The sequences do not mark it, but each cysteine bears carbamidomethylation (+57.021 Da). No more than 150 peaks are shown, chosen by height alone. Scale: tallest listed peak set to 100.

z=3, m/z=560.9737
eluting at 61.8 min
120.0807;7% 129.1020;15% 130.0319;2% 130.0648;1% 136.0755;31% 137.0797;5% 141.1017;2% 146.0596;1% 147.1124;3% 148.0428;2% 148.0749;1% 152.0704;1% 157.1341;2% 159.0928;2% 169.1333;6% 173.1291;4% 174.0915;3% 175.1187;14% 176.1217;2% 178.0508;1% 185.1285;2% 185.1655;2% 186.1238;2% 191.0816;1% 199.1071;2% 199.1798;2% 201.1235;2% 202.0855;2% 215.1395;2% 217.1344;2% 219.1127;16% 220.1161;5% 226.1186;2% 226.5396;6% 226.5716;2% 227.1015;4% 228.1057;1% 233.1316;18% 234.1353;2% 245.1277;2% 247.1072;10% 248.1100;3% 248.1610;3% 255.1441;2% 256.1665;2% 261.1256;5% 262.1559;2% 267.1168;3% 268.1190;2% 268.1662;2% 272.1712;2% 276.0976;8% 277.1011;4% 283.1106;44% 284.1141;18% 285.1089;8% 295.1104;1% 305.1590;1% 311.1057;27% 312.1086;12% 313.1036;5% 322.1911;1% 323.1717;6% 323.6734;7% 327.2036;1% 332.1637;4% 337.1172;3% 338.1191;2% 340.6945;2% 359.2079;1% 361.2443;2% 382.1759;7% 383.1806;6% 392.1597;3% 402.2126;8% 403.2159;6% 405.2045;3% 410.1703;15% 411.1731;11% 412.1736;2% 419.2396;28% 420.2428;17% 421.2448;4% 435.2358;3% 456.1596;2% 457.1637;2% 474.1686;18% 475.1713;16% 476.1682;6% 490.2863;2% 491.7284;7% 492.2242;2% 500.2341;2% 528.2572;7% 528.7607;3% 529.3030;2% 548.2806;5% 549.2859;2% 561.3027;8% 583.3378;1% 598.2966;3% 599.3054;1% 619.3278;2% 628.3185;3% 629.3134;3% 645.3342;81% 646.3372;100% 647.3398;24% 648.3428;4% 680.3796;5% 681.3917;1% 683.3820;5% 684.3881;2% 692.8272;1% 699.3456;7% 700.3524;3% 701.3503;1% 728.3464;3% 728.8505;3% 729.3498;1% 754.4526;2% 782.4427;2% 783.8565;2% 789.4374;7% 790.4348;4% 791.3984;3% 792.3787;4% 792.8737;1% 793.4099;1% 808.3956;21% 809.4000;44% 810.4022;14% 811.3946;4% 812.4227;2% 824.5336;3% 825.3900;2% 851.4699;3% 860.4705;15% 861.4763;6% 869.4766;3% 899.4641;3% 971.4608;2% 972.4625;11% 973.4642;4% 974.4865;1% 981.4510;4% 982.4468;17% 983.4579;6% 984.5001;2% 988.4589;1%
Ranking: {"ALRGDLGVSITYYPR": "high, 90%"}
Monoisotopic mass: 1679.8995 Da; Share of listed intensity explained: 10%; Source protein: ABC-type dipeptide/oligopeptide/nickel transport system, permease component (Ferpe_0408, H9UAK5); Protein positions: 86-100; Observed mass: 1679.899 Da
Fragment ions: 136.0755: Y immonium, 175.1187: y1, 699.3456: y5, 137.0797: Y immonium 13C, 683.3820: b7, 700.3524: y5 13C, 598.2966: y4, 435.2358: y3, 869.4766: b9, 899.4641: y7, 851.4699: b9-H2O, 812.4227: y6, 255.1441: y2-NH3, 782.4427: b8, 754.4526: a8, 684.3881: b7 13C, 272.1712: y2, 185.1285: b2, 157.1341: a2, 176.1217: y1 13C, 701.3503: y5 13C2, 599.3054: y4 13C
Probably mixed in: M[Oxidation]IAGLEEITK, 2+, precursor 560.80. Ions: 147.1124: y1, 248.1610: y2, 261.1256: b2, 332.1637: b3, 361.2443: y3, 490.2863: y4, 619.3278: y5, 789.4374: y7, 860.4705: y8, 974.4865: b9

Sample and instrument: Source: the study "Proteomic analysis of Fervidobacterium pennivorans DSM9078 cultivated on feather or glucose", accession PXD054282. The biological source of the sample is Fervidobacterium pennivorans DSM 9078. Recorded for this sample: strain: DSM 9078; genome: CP003260. For digestion, trypsin was used. Spectra were acquired on Orbitrap Exploris 480.